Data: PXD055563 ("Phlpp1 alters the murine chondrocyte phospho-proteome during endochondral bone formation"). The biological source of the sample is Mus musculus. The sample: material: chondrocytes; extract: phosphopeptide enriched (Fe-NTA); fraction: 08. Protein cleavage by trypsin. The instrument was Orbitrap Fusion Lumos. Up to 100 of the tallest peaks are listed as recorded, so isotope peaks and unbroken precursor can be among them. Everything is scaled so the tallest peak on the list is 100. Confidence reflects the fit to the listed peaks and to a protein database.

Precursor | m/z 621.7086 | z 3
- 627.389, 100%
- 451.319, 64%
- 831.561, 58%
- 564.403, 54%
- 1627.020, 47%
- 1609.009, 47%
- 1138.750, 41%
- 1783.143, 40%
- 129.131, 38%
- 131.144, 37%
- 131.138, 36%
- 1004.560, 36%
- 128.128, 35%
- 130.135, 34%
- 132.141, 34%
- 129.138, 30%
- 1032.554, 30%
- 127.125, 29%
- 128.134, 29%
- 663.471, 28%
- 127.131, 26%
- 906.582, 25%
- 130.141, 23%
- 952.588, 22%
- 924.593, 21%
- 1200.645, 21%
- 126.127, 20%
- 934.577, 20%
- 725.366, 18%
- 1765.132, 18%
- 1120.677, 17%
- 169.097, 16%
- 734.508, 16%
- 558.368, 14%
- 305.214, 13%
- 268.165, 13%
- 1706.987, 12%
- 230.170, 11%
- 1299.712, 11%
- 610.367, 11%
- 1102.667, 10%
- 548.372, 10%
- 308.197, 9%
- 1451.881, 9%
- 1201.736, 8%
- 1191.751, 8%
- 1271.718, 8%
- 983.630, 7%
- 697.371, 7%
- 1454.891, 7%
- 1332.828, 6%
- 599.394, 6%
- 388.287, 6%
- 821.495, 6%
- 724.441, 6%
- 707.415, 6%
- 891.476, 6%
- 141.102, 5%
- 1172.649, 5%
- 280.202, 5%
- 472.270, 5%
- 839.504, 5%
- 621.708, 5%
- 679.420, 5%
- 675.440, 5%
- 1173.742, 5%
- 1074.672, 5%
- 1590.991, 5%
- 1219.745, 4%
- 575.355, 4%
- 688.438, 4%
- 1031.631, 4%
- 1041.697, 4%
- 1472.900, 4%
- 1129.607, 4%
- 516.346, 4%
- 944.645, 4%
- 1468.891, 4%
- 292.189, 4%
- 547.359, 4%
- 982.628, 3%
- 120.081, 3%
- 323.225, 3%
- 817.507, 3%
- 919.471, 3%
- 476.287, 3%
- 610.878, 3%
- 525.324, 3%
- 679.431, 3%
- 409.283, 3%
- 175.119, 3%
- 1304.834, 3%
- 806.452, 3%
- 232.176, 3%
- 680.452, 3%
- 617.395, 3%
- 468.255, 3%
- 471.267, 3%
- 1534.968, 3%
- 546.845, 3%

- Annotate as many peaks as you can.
  627.389 b3-H3PO4, 451.319 y1, 831.561 y5, 564.403 y2, 1138.750 y8, 129.131 reporter, 131.144 reporter, 131.138 reporter, 1004.560 a6, 128.128 reporter, 130.135 reporter, 132.141 reporter, 129.138 reporter, 1032.554 b6, 127.125 reporter, 128.134 reporter, 663.471 y3, 127.131 reporter, 130.141 reporter, 1200.645 b8, 126.127 reporter, 934.577 b6-H3PO4, 725.366 b3, 169.097 int(PA), 734.508 y4, 558.368 b2, 305.214 tag ion, 268.165 int(PAV), 1299.712 b9, 1102.667 b8-H3PO4, 308.197 int(PPL), 1201.736 b9-H3PO4, 1271.718 a9, 697.371 a3, 821.495 b5-H3PO4, 724.441 b4-H3PO4, 891.476 a5, 141.102 int(PA-CO), 1172.649 a8, 621.708 prec^3, 575.355 int(PPLPAV), 1031.631 b7-H3PO4, 1041.697 y7, 1129.607 b7, 944.645 y6, 919.471 b5, 476.287 int(PPLPA)

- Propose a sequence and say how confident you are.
  * [+304.2071]-PRS[+79.9663]PPLPAVIK[+304.2071] - 98%

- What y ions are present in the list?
  y1, y2, y3, y4, y5, y6, y7 and y8.

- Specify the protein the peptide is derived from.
  ATPase MORC2A (Morc2a, Q69ZX6), residues 612 to 622.

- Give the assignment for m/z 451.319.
  At m/z 451.319: y1, corresponding to the last residue (K), charge 1+.